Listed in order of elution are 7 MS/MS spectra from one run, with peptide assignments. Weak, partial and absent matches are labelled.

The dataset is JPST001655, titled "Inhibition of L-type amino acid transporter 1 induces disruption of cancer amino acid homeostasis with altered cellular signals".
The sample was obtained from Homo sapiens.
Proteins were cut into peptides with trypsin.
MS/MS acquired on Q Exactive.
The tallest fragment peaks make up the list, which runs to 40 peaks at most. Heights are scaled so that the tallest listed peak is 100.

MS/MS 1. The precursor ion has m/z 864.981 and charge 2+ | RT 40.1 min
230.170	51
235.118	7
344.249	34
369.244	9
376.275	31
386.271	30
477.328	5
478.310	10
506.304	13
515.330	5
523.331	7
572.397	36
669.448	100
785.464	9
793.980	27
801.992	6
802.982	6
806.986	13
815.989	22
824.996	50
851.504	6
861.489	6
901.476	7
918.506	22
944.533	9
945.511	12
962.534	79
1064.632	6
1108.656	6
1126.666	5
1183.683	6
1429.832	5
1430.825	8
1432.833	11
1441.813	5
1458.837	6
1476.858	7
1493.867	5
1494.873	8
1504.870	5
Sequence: (tmt)-RHPTGTT(ph)PPVK(tmt) (0.65); (tmt)-RHPTGT(ph)TPPVK(tmt) (0.20); (tmt)-RHPT(ph)GTTPPVK(tmt) (0.15)
These differ only in where the modification sits.
What each peak is for the first candidate: 669.448: y(4), 962.534: b(7)-H3PO4, 230.170: cleaved tag, 572.397: y(3), 376.275: y(1), 386.271: b(1), 815.989: precursor-H3PO4 2+, 506.304: b(2)-NH3, 523.331: b(2), 235.118: int(HP), 1108.656: y(9)-H3PO4, 861.489: b(6)-H2O

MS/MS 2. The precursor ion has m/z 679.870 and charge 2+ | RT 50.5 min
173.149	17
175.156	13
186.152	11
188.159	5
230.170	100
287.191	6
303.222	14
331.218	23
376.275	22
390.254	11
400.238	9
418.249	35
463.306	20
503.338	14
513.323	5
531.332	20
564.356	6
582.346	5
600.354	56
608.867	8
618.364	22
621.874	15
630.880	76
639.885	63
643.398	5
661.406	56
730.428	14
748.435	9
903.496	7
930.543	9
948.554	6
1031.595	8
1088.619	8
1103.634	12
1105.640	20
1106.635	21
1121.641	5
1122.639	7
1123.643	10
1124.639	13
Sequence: (tmt)-TSLS(ph)PTSK(tmt) (0.98)
Formula: C50[13C]8H102N11[15N]2O21P
Backbone bonds with an ion: 7 of 7
Stretches of unproven order: none
What each peak is: 230.170: cleaved tag, 630.880: precursor-H3PO4 2+, 600.354: b(4)-H3PO4, 661.406: y(4), 418.249: b(2), 331.218: b(1), 376.275: y(1), 463.306: y(2), 531.332: b(3), 503.338: a(3), 730.428: y(5)-H3PO4, 303.222: a(1), 390.254: a(2), 400.238: b(2)-H2O, 930.543: y(7)-H3PO4, 564.356: y(3), 643.398: y(4)-H2O, 513.323: b(3)-H2O

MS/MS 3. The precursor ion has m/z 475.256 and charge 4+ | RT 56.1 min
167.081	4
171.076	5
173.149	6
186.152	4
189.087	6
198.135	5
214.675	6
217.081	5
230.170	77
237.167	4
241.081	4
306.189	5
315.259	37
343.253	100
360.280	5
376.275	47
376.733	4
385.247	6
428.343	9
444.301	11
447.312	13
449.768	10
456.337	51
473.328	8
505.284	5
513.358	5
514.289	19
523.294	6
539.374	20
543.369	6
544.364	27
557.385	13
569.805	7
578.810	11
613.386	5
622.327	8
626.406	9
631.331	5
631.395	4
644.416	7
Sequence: (tmt)-LITSEEERS(ph)PAK(tmt) (0.99)
Formula: C73[13C]8H139N18[15N]2O29P
Backbone bonds with an ion: 7 of 11
Stretches of unproven order: E5-S9
What each peak is: 343.253: b(1), 230.170: cleaved tag, 456.337: b(2), 376.275: y(1), 315.259: a(1), 544.364: y(3), 539.374: b(3)-H2O, 514.289: y(7)-H3PO4 2+, 557.385: b(3), 447.312: y(2), 578.810: y(8)-H3PO4 2+, 449.768: y(6)-H3PO4 2+, 626.406: b(4)-H2O, 428.343: a(2), 622.327: y(9)-H3PO4 2+, 644.416: b(4), 385.247: y(5)-H3PO4 2+, 189.087: int(TS), 171.076: int(TS-H2O), 613.386: y(4)-H3PO4, 217.081: int(SE)

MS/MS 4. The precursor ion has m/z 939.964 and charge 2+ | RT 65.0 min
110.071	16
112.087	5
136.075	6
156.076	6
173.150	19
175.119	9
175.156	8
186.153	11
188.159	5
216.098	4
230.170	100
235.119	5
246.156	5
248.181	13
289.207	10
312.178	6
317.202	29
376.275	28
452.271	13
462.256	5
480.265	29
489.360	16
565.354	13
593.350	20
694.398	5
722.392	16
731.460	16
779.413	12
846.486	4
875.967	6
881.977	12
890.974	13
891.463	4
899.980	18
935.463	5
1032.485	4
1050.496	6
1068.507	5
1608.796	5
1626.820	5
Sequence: (tmt)-SYLEGSS(ph)DNQLK(tmt) (0.65); (tmt)-SYLEGS(ph)SDNQLK(tmt) (0.30)
These differ only in where the modification sits.
What each peak is for the first candidate: 230.170: cleaved tag, 317.202: b(1), 480.265: b(2), 376.275: y(1), 593.350: b(3), 722.392: b(4), 489.360: y(2), 731.460: y(4), 452.271: a(2), 890.974: precursor-H3PO4 2+, 565.354: a(3), 779.413: b(5), 289.207: a(1), 136.075: Imm-Y, 1050.496: b(8)-H3PO4, 462.256: b(2)-H2O, 694.398: a(4), 935.463: b(7)-H3PO4, 846.486: y(5)

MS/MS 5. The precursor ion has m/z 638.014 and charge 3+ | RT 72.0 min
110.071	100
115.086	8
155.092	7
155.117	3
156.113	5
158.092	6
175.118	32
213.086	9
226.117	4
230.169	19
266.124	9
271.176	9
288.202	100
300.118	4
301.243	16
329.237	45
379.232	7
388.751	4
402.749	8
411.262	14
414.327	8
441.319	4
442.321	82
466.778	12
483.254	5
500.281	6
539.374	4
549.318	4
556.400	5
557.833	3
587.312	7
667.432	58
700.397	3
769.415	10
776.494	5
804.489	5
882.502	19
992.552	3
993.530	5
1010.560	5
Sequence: (tmt)-VIPQHQLS(ph)ISPDIR (0.99)
Formula: C79[13C]4H140N22[15N]O26P
Backbone bonds with an ion: 11 of 13
Stretches of unproven order: L7-S8, P11-D12
What each peak is: 288.202: y(2), 110.071: Imm-H, 442.321: b(2), 667.432: b(4), 329.237: b(1), 175.118: y(1), 230.169: cleaved tag, 882.502: y(8)-H3PO4, 301.243: a(1), 466.778: b(6) 2+, 769.415: y(7)-H3PO4, 271.176: y(2)-NH3, 266.124: int(QH), 213.086: int(PD), 414.327: a(2), 402.749: b(5) 2+, 587.312: y(5), 158.092: y(1)-NH3, 500.281: y(4), 804.489: b(5), 1010.560: y(9)-H3PO4, 776.494: a(5), 483.254: y(4)-NH3, 226.117: int(PQ), 539.374: b(3), 300.118: int(SPD), 557.833: b(8)-H3PO4 2+, 700.397: y(6)

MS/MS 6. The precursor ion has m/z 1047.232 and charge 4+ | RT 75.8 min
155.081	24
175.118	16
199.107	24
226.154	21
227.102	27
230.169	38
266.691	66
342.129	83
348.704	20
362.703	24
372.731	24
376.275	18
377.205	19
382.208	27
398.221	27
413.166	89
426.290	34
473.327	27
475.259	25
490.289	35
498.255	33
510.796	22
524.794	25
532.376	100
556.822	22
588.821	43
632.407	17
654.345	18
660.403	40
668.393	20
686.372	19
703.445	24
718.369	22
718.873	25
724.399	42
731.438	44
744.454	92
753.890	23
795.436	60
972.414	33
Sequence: (tmt)-M(ox)LPHAPGVQMQAIPEDAIPEES(ph)GDEDEDDPDK(tmt)R (0.90)
Formula: C167[13C]8H276N43[15N]2O67PS2
Backbone bonds with an ion: 13 of 32
Stretches of unproven order: P3-H4, P6-G7, I13-D29, P30-D31
What each peak is: 532.376: y(2), 744.454: y(4), 413.166: int(PEDA), 342.129: int(PED), 266.691: y(2) 2+, 795.436: b(5), 731.438: b(5)-CH4SO, 588.821: b(9) 2+, 724.399: b(4), 660.403: b(4)-CH4SO, 230.169: cleaved tag, 490.289: b(2), 426.290: b(2)-CH4SO, 972.414: y(15)-H3PO4 2+, 227.102: int(PE), 382.208: int(PGVQ), 398.221: b(5) 2+, 524.794: b(8) 2+, 718.873: b(11) 2+ isotope, 475.259: b(7) 2+, 155.081: int(PG), 362.703: b(4) 2+, 372.731: y(4) 2+, 199.107: int(PE-CO), 753.890: b(12) 2+, 718.369: b(11) 2+, 377.205: b(1), 654.345: b(10) 2+, 175.118: y(1)

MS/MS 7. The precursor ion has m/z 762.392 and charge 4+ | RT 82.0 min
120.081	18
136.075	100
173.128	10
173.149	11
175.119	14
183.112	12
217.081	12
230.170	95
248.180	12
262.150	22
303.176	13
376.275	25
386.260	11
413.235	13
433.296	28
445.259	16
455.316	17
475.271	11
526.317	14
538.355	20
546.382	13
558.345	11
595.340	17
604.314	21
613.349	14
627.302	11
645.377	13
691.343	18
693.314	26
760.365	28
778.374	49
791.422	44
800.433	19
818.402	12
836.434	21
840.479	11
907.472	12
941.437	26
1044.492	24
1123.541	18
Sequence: (tmt)-ASSESSYLSILPK(tmt)T(ph)PEGISEEQR (0.80); (tmt)-ASSESSYLS(ph)ILPK(tmt)TPEGISEEQR (0.10)
These differ only in where the modification sits.
What each peak is for the first candidate: 136.075: Imm-Y, 230.170: cleaved tag, 778.374: b(6), 791.422: y(12)-H3PO4 2+, 760.365: b(6)-H2O, 941.437: b(7), 1044.492: y(9), 604.314: b(4), 1123.541: b(9)-H2O, 691.343: b(5), 455.316: int(PK(tmt)), 175.119: y(1), 303.176: y(2), 818.402: y(7), 217.081: int(SE), 475.271: b(3)